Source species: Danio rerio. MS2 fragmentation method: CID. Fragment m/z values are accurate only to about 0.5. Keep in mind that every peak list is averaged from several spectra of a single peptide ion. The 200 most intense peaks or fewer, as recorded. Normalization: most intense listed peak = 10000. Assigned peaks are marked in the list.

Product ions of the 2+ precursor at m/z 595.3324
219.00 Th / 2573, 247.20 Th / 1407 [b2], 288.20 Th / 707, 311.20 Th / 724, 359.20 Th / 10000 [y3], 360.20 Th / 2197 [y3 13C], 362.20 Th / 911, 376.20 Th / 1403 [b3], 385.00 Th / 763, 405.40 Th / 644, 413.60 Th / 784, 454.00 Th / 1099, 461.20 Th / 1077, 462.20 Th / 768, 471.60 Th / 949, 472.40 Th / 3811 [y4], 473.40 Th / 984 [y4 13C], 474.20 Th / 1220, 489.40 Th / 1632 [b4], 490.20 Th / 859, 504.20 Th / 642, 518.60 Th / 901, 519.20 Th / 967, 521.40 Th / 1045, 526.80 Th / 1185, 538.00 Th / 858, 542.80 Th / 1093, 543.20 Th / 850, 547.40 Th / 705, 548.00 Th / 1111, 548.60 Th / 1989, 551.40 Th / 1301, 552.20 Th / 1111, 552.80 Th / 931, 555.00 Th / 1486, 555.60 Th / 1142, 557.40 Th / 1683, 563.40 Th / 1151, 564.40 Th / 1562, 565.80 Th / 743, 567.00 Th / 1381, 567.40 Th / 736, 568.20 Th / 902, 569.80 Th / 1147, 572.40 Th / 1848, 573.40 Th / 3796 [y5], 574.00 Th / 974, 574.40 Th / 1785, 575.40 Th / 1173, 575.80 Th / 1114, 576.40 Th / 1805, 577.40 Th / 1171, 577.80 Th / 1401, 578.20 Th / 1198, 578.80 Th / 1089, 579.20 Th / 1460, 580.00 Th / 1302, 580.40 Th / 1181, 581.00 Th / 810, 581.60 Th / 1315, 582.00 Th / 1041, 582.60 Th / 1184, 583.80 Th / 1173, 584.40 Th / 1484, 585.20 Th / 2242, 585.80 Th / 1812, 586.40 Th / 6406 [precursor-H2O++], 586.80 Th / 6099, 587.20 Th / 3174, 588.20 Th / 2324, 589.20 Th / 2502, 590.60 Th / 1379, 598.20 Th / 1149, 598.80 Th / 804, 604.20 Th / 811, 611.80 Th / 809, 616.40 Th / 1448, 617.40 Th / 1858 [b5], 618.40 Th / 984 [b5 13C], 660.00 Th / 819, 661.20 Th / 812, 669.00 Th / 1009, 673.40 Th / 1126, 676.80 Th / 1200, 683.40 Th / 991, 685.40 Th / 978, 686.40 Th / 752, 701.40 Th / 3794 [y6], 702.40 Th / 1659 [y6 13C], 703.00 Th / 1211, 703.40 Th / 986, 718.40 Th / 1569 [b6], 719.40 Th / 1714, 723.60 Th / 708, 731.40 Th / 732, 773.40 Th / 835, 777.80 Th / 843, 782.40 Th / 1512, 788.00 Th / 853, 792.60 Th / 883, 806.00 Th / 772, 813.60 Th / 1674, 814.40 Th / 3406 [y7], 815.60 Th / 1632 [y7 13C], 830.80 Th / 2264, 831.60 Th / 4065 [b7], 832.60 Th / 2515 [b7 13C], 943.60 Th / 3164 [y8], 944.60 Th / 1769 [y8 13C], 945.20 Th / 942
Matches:
1. FVEIQTLPSR, secure, 99%
Elemental formula: C54H88N14O16 | Share of listed intensity explained: 34% | Bond coverage: 6 of 9